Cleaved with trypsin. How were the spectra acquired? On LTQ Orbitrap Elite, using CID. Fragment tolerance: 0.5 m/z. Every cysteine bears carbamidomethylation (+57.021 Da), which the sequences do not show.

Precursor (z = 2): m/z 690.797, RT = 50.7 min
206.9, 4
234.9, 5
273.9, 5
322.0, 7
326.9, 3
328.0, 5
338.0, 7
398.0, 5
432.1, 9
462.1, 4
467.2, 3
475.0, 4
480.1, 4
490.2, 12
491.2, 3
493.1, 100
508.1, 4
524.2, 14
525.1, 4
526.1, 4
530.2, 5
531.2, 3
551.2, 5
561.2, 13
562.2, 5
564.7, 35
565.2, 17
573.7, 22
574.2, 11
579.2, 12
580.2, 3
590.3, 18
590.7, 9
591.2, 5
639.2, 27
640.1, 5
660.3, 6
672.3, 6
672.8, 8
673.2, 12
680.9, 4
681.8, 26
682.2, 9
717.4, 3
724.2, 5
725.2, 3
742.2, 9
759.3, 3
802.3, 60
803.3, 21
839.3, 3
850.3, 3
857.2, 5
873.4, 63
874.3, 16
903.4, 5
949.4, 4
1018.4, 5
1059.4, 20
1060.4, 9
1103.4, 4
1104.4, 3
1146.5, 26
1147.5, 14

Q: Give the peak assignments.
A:
| m/z | ion |
|---|---|
| 338.0 | y2 +YR |
| 467.2 | y3 +E |
| 524.2 | y4 +G |
| 639.2 | y5 +D |
| 802.3 | y6 +Y |
| 873.4 | y7 +A |
| 1059.4 | y8 +W |
| 530.2 | y8++ |
| 1146.5 | y9 +S |
| 573.7 | y9++ |
| 234.9 | b2 +AY |
| 322.0 | b3 +S |
| 508.1 | b4 +W |
| 579.2 | b5 +A |
| 742.2 | b6 +Y |
| 857.2 | b7 +D |
| 564.7 | y9-H2O++ |
| 490.2 | b4-H2O |
| 561.2 | b5-H2O |
| 724.2 | b6-H2O |
| 839.3 | b7-H2O |
| 480.1 | a4 |
| 551.2 | a5 |
| 681.8 | precursor-H2O++ |
| 525.1 | y4 iso1 |
| 562.2 | b5-H2O iso1 |
| 580.2 | b5 iso1 |
| 640.1 | y5 iso1 |
| 803.3 | y6 iso1 |
| 874.3 | y7 iso1 |
| 1060.4 | y8 iso1 |
| 1147.5 | y9 iso1 |

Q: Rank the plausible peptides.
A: AYSWAYDGEYR
Match probability: 99%

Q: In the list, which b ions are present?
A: b2, b3, b4, b5, b6 and b7.

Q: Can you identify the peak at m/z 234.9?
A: Ion: b2. m/z: 234.9. Corresponds to the first 2 residues (AY), charge 1+.

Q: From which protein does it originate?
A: A alpha-helical domain with a conserved ER moti (A4U53_02875, A0A179BRS3, Rhizobium leguminosarum), residues 211 to 221 (shared; other genes: 14).